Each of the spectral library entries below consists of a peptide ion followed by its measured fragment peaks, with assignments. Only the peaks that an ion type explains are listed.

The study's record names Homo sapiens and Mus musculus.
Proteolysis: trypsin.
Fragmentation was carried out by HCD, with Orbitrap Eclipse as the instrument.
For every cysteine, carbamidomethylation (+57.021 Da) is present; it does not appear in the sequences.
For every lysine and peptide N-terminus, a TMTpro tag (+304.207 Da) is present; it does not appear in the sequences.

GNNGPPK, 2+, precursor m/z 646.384
305.214 : 0.55 tag ion
362.235 : 0.24 b1
366.177 : 0.07 int(NGPP)
448.284 : 0.11 a2
451.320 : 0.80 y1
476.279 : 0.50 b2
548.373 : 0.75 y2
562.328 : 0.25 a3
572.312 : 0.10 b3-18
590.322 : 0.70 b3
627.415 : 0.10 y3-18
629.333 : 0.09 b4-18
637.871 : 0.33 parent-17(2+)
702.447 : 1.00 y4
744.396 : 0.28 b5
799.462 : 0.13 y5-17
816.491 : 0.18 y5
930.529 : 0.14 y6
Certainty: 0.95

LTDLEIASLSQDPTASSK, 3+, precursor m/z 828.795
155.082 : 0.01 int(TA-18)
157.134 : 0.02 int(IA-28)
159.077 : 0.02 int(AS)
171.113 : 0.04 int(PT-28)
173.092 : 0.01 int(TA)
173.129 : 0.03 int(SL-28)
181.098 : 0.05 int(PT-18)
185.093 : 0.02 int(DP-28)
185.129 : 0.01 int(IA)
198.088 : 0.01 int(SQ-18)
199.108 : 0.04 int(PT)
201.124 : 0.04 int(SL)
213.088 : 0.02 int(DP)
215.139 : 0.02 int(LE-28)
216.098 : 0.06 int(SQ)
243.135 : 0.02 int(LE)
244.093 : 0.06 int(QD)
252.135 : 0.03 int(PTA-18)
270.146 : 0.02 int(PTA)
305.215 : 0.08 tag ion
331.126 : 0.06 int(SQD)
357.178 : 0.03 int(PTAS)
390.305 : 0.03 a1
418.300 : 0.17 b1
438.756 : 0.06 y6-18(2+)
447.766 : 0.02 y6(2+)
451.321 : 0.21 y1
519.348 : 0.04 b2
538.354 : 0.13 y2
607.375 : 0.02 y3-18
616.364 : 0.02 b3-18
625.386 : 0.21 y3
634.375 : 0.39 b3
696.423 : 0.13 y4
719.463 : 0.01 a4
747.460 : 0.27 b4
797.471 : 0.07 y5
848.507 : 0.07 a5
858.495 : 0.02 b5-18
876.502 : 1.00 b5
894.524 : 0.26 y6
961.591 : 0.02 a6
971.572 : 0.01 b6-18
989.586 : 0.17 b6
1009.550 : 0.05 y7
1060.623 : 0.10 b7
1129.644 : 0.16 b8-18
1137.607 : 0.01 y8
1147.656 : 0.04 b8
1224.642 : 0.03 y9
1242.729 : 0.02 b9-18
Certainty: 0.99

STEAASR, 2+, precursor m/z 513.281
157.108 : 0.06 y1-18
158.092 : 0.31 y1-17
175.119 : 1.00 y1
244.140 : 0.07 y2-18
245.124 : 0.33 y2-17
262.151 : 0.14 y2
302.135 : 0.15 int(TEA)
305.214 : 0.30 tag ion
316.161 : 0.11 y3-17
333.188 : 0.13 y3
387.198 : 0.06 y4-17
392.246 : 0.13 b1
404.225 : 0.71 y4
493.294 : 0.17 b2
504.274 : 0.08 parent-18(2+)
533.268 : 0.12 y5
594.341 : 0.13 a3
604.328 : 0.06 b3-18
622.337 : 0.71 b3
634.314 : 0.08 y6
665.378 : 0.07 a4
693.373 : 0.55 b4
764.411 : 0.24 b5
Certainty: 0.99